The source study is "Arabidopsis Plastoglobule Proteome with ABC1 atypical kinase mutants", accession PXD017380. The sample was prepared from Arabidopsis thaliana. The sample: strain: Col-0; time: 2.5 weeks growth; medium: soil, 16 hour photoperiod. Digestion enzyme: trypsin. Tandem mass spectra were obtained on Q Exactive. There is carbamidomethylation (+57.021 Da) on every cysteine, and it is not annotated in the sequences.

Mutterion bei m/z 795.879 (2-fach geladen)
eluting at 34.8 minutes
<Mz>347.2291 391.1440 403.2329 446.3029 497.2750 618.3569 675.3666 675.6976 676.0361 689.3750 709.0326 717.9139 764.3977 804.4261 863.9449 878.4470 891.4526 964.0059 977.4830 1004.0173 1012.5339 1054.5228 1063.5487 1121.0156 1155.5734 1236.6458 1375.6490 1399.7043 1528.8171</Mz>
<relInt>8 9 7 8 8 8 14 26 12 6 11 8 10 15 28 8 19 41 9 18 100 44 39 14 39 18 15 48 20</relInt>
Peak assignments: 347.2291 is y3 +TVK; 446.3029 is y4 +V; 618.3569 is y6 +GD; 804.4261 is y7 +W; 891.4526 is y8 +S; 1054.5228 is y9 +Y; 1155.5734 is y10 +T; 1375.6490 is y12 +GY
Candidate: TNGYTYSWGDVTVK (prob. 0.99)
Mods: none; Elemental formula: C72H103N17O24; Share of listed intensity explained: 26%; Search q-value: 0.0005